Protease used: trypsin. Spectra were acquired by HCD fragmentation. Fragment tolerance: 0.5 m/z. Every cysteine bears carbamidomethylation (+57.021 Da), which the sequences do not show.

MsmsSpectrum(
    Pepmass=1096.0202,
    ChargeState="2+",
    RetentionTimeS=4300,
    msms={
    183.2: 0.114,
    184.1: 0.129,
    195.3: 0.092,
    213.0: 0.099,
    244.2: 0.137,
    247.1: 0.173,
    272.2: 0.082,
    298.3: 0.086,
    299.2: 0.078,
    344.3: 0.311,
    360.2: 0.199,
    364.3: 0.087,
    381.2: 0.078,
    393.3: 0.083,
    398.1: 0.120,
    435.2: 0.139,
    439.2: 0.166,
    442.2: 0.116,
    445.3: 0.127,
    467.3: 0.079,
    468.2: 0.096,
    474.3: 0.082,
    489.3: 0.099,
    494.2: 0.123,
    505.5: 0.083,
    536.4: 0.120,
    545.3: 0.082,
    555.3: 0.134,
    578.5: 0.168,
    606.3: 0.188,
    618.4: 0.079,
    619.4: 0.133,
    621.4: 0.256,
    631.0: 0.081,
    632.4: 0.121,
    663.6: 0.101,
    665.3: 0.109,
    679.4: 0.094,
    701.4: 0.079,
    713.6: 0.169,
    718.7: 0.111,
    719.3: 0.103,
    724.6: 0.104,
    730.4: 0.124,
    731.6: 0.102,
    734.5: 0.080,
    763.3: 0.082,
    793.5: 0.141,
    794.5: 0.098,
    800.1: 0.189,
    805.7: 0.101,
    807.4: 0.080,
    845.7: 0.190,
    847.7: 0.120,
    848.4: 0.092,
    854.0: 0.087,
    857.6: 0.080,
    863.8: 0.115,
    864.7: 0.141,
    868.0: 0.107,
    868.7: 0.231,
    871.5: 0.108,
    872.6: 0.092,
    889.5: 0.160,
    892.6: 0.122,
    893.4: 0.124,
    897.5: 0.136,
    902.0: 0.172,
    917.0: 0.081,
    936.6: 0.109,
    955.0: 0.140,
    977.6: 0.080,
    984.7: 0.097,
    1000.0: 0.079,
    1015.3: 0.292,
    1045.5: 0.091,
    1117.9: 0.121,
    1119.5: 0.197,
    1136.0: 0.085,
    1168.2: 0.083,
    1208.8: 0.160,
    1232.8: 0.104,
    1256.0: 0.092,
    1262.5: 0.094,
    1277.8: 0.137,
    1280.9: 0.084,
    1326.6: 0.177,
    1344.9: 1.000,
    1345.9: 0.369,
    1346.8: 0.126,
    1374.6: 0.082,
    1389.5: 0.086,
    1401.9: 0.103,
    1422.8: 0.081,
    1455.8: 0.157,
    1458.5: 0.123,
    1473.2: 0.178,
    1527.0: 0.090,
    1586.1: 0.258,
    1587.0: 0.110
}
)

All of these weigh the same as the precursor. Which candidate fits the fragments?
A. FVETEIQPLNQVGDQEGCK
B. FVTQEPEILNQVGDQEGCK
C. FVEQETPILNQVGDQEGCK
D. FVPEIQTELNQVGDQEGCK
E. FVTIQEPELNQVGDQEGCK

The peptide is FVETEIQPLNQVGDQEGCK (A). Matches among the b and y ions: 12 for A, 7 for B, 7 for C, 7 for D and 8 for E.

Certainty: 99%
Fragment assignments: 247.1 b2, 364.3 y3, 606.3 b5, 621.4 y5, 701.4 b6-H2O, 719.3 b6 or y6-NH3, 793.5 y7 or y14++, 847.7 b7, 892.6 y8, 1344.9 y12, 1345.9 y12 isotope, 1455.8 b13